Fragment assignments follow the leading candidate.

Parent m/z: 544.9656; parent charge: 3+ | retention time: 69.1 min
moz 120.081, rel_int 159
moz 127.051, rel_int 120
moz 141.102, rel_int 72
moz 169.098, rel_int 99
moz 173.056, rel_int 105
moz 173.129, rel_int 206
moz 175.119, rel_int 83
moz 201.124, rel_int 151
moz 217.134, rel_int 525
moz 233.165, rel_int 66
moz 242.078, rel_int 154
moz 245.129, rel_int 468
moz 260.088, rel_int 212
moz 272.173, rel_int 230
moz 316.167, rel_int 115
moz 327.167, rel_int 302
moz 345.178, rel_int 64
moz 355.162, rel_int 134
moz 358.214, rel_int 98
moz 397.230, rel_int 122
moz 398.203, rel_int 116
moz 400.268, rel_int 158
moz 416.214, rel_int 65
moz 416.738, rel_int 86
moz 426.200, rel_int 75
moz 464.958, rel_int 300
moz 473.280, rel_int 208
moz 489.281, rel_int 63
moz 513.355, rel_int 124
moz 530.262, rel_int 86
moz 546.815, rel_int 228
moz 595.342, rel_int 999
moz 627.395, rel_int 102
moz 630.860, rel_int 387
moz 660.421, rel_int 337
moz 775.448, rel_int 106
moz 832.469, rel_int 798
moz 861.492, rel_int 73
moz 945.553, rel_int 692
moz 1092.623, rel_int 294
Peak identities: y1+ +R (175.119); y2+ +P (272.173); y3+ +K (400.268); y4+ +L (513.355); y5+ +F (660.421); y6+ +D (775.448); y7+ +G (832.469); y7++ (416.738); y8+ +L (945.553); y8++ (473.280); y9+ +F (1092.623); y9++ (546.815); y10++ +P (595.342); y11++ +A (630.860); b2+ +GD (173.056); b3+ +S (260.088); b3-H2O+ (242.078); b4-H2O+ (355.162); b5-H2O+ (426.200); internal AP-CO (141.102); internal AP (169.098); internal SL-CO (173.129); internal SL (201.124); internal PF-CO (217.134); internal PF (245.129); internal APF (316.167); internal PFL (358.214); internal PFLGD (530.262); F immonium (120.081)
Putative peptide: GDSLAPFLGDFLKPR
Confidence: confident, 99%
Molecular formula: C76H117N19O21 | Organism: Homo sapiens

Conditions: Species: Homo sapiens. Proteins were subjected to digestion with trypsin. Fragmented by HCD.